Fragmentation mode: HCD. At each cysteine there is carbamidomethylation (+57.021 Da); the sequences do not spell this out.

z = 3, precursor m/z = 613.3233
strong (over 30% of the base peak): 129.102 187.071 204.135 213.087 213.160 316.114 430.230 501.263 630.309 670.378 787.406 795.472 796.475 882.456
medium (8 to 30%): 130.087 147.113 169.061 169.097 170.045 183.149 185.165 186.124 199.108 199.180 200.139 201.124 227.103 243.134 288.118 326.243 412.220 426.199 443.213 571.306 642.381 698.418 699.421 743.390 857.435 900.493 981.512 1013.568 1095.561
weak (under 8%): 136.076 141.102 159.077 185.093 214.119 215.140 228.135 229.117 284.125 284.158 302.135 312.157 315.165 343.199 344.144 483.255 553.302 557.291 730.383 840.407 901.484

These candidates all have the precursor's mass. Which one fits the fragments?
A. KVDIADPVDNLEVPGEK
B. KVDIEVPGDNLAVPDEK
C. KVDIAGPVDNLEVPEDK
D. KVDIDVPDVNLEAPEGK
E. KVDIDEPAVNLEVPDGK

Option D. Per candidate, the matched b and y ions number 3 for A, 2 for B, 2 for C, 13 for D and 4 for E.

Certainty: confident, 99%
Marked peaks:
y1-H2O	129.102
y1-NH3	130.087
y1	147.113
y2-H2O	186.124
y2	204.135
internal PEG	284.125
internal DVP	312.157
y3-H2O	315.165
b3	343.199
internal DID	344.144
y4-H2O	412.220
internal PDVN	426.199
y4	430.230
internal VDID	443.213
y5-H2O	483.255
y5	501.263
b5-H2O	553.302
b5	571.306
y6	630.309
a6	642.381
b6	670.378
y7	743.390
y8-NH3	840.407
y8	857.435
b8	882.456
b9	981.512
b10	1095.561